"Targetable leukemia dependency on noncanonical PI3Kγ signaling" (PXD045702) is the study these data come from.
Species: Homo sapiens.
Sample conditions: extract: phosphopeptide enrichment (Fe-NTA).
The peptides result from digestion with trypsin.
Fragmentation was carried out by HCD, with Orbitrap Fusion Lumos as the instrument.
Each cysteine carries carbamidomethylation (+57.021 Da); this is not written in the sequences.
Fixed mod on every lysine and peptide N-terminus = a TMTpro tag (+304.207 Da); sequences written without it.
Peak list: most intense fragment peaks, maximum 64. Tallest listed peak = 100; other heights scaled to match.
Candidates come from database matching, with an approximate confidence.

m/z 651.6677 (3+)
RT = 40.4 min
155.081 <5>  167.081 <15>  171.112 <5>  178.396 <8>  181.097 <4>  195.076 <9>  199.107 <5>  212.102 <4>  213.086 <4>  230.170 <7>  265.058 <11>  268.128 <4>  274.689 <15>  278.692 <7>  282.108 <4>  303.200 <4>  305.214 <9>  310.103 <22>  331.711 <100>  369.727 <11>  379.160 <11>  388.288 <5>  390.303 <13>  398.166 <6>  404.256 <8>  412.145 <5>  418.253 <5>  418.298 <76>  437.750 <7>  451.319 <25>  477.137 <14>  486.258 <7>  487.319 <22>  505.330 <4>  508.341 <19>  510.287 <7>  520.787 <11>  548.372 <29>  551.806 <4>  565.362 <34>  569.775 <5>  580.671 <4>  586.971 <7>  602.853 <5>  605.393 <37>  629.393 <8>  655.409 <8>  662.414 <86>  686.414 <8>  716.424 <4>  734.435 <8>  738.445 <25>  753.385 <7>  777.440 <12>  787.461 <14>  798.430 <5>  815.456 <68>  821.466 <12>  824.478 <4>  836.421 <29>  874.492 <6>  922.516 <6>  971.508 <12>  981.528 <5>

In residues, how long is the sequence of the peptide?
13 residues.

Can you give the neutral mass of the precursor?
Computed: 1951.981 Da. Method: (m/z − 1.00728) × 3.

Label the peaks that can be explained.
451.319 y1 +K | 508.341 y2 +G | 565.362 y3 +G | 662.414 y4 +P | 331.711 y4 2+ | 777.440 y5 +D | 874.492 y6 +P | 437.750 y6 2+ | 569.775 y8 2+ +PS(ph) | 418.298 b1 +L | 629.393 b3 +PN | 686.414 b4 +G | 815.456 b5 +E | 520.787 y8-H3PO4 2+ | 798.430 b5-NH3 | 981.528 b7-H3PO4 | 390.303 a1 | 787.461 a5 | 155.081 PG internal | 212.102 PN internal | 213.086 PD internal | 265.058 PS(ph) internal | 398.166 PNGE internal | 477.137 PS(ph)PD internal | 305.214 tag ion

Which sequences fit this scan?
LPNGEPS(ph)PDPGGK
Estimated confidence: strong, 90%

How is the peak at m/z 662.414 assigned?
You are looking at y4 at m/z 662.414, which corresponds to the last 4 residues (PGGK), charge 1+.

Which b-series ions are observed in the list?
b1, b3, b4 and b5.

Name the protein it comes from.
TSC22 domain family protein 4 (TSC22D4, Q9Y3Q8), residues 43 to 55.

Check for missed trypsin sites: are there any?
The peptide contains none.